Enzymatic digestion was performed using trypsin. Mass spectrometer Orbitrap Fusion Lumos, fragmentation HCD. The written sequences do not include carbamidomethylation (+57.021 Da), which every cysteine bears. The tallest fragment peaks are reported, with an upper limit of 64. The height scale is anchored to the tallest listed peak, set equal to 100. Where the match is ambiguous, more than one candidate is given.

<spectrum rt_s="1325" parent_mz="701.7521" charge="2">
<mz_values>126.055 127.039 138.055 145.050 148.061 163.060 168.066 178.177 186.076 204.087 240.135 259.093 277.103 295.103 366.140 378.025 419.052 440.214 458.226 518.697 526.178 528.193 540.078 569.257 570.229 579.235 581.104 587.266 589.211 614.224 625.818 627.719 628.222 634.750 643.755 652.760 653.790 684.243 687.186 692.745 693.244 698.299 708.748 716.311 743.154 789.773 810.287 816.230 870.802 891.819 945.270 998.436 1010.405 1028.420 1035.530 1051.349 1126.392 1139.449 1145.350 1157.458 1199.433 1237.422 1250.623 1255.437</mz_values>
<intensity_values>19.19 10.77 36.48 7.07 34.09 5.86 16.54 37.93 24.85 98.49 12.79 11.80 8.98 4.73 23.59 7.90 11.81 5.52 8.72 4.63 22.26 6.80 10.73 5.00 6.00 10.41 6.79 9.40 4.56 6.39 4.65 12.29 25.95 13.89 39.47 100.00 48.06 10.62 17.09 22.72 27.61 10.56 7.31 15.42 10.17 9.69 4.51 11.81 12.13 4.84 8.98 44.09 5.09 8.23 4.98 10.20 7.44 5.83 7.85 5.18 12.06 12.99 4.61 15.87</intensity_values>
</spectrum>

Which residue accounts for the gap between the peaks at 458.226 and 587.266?
Here the gap is 129.040, a match for glutamate (E) with its residue mass of 129.043.

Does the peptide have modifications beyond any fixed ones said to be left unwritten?
Yes, the peptide is modified: phosphorylation on S9.

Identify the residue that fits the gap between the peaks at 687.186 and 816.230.
The residue mass of glutamate (E) is 129.043, which matches the gap of 129.044.

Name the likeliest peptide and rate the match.
EKAEEEGGS(+79.97)EEE - confident

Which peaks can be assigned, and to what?
* 148.061 = y(1)+
* 277.103 = y(2)+
* 687.186 = y(6)+
* 816.230 = y(7)+
* 945.270 = y(8)+
* 1145.350 = y(10)+
* 458.226 = b(4)+
* 587.266 = b(5)+
* 716.311 = b(6)+
* 1126.392 = b(10)+
* 1255.437 = b(11)+
* 628.222 = b(11)++
* 259.093 = y(2)-H2O+
* 589.211 = y(6)-H3PO4+
* 240.135 = b(2)-H2O+
* 440.214 = b(4)-H2O+
* 569.257 = b(5)-H2O+
* 698.299 = b(6)-H2O+
* 1028.420 = b(10)-H3PO4+
* 1157.458 = b(11)-H3PO4+
* 1237.422 = b(11)-H2O+
* 579.235 = b(11)-H3PO4++
* 652.760 = p-H3PO4++
* 692.745 = p-H2O++
* 693.244 = p-H2O++ 13C